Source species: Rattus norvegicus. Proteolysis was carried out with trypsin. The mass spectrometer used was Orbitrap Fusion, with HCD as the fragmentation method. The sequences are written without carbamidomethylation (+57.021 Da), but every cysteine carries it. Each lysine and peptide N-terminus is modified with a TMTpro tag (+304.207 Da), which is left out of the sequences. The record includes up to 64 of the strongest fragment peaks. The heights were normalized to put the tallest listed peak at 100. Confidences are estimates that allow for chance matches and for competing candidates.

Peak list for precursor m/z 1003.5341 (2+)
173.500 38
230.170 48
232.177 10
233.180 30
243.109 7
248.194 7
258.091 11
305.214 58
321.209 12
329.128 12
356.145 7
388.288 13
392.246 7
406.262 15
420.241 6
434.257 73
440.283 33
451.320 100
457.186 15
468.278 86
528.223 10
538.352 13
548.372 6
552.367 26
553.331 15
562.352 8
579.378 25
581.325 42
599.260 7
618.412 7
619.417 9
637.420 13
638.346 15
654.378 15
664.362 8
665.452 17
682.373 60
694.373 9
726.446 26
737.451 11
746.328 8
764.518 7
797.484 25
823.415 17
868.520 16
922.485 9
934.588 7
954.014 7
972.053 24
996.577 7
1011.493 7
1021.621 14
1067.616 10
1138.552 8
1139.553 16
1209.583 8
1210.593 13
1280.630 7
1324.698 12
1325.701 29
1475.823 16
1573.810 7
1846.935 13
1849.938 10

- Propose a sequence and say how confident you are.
  EFTPCAQAAFQK (99%)

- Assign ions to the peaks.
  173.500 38 unassigned
230.170 48 unassigned
232.177 10 unassigned
233.180 30 unassigned
243.109 7 unassigned
248.194 7 unassigned
258.091 11 unassigned
305.214 58 cleaved tag
321.209 12 unassigned
329.128 12 int. PCA
356.145 7 unassigned
388.288 13 unassigned
392.246 7 unassigned
406.262 15 a1
420.241 6 unassigned
434.257 73 b1
440.283 33 unassigned
451.320 100 y1
457.186 15 int. PCAQ
468.278 86 unassigned
528.223 10 int. PCAQA
538.352 13 unassigned
548.372 6 unassigned
552.367 26 unassigned
553.331 15 a2
562.352 8 y2-NH3
579.378 25 y2
581.325 42 b2
599.260 7 int. PCAQAA
618.412 7 unassigned
619.417 9 unassigned
637.420 13 unassigned
638.346 15 unassigned
654.378 15 a3
664.362 8 b3-H2O
665.452 17 unassigned
682.373 60 b3
694.373 9 unassigned
726.446 26 y3
737.451 11 unassigned
746.328 8 unassigned
764.518 7 unassigned
797.484 25 y4
823.415 17 unassigned
868.520 16 y5
922.485 9 unassigned
934.588 7 unassigned
954.014 7 unassigned
972.053 24 unassigned
996.577 7 y6
1011.493 7 unassigned
1021.621 14 unassigned
1067.616 10 y7
1138.552 8 b7
1139.553 16 unassigned
1209.583 8 b8
1210.593 13 unassigned
1280.630 7 b9
1324.698 12 y9
1325.701 29 unassigned
1475.823 16 unassigned
1573.810 7 unassigned
1846.935 13 unassigned
1849.938 10 unassigned

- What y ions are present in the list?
  y1, y2, y3, y4, y5, y6, y7 and y9.

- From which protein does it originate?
  Hemoglobin subunit beta-2 (P11517), residues 122 to 133; it is shared, with other genes numbering 1.